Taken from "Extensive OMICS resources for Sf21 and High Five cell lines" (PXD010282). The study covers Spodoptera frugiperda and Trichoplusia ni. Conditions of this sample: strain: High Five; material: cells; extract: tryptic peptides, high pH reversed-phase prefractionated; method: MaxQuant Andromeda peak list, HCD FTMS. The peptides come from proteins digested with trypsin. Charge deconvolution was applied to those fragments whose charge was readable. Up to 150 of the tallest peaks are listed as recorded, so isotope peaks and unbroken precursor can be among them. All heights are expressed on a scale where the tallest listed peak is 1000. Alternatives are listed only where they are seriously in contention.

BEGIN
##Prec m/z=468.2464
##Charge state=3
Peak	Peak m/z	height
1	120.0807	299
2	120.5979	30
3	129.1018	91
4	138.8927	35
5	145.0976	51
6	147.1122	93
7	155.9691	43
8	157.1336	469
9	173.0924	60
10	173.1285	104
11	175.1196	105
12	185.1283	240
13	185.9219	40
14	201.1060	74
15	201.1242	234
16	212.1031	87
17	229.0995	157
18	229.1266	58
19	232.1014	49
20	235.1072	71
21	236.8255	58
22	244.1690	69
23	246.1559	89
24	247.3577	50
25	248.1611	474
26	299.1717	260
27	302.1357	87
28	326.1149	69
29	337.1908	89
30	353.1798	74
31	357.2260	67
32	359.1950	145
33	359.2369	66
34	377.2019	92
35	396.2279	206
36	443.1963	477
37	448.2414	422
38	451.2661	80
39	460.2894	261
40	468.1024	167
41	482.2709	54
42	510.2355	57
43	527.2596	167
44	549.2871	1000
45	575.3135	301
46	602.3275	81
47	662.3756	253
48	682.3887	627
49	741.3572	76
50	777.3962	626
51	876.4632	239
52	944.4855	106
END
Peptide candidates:
#1 ALNPMVDITAETK [almost certain]
Modified residues: none
Intensity explained: 64%
Bond coverage: 11 of 12
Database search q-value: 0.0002
Protein's organism: Trichoplusia ni
Assigned peaks: 549.29 = y(5) | 777.40 = y(7) | 443.20 = internal-PMVD | 248.16 = y(2) | 157.13 = a(2) | 448.24 = y(4) | 299.17 = b(3) | 662.38 = y(6) | 185.13 = b(2) | 876.46 = y(8) | 396.23 = b(4) | 527.26 = b(5) | 229.10 = internal-PM | 359.20 = y(3)-H2O | 147.11 = y(1) | 377.20 = y(3) | 129.10 = y(1)-H2O | 302.14 = internal-TAE | 212.10 = internal-NP | 741.36 = b(7) | 201.11 = internal-PM-CO | 173.09 = internal-TA | 510.24 = b(5)-NH3 | 145.10 = internal-TA-CO